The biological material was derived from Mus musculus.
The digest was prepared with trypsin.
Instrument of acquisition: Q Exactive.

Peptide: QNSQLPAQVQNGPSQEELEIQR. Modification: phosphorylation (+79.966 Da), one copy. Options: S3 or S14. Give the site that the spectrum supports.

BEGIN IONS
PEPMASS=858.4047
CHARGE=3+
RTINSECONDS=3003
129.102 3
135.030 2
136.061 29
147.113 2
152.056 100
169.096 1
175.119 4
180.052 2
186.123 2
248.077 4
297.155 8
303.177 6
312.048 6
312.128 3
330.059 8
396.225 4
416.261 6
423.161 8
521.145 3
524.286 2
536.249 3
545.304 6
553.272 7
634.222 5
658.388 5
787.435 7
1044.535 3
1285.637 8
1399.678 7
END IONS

y11 at 1285.637 and y12 at 1399.678 can be matched with the modification on S3, but not with it on S14. The site of modification is S3; the peptide is QNS(ph)QLPAQVQNGPSQEELEIQR.

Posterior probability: 99%
Annotation: 175.119 = y1, 297.155 = int. PAQ, 303.177 = y2, 312.128 = b3-H3PO4, 396.225 = int. PAQV, 416.261 = y3, 545.304 = y4, 553.272 = b5-H3PO4, 634.222 = b5-NH3, 658.388 = y5, 787.435 = y6, 1044.535 = y8, 1285.637 = y11, 1399.678 = y12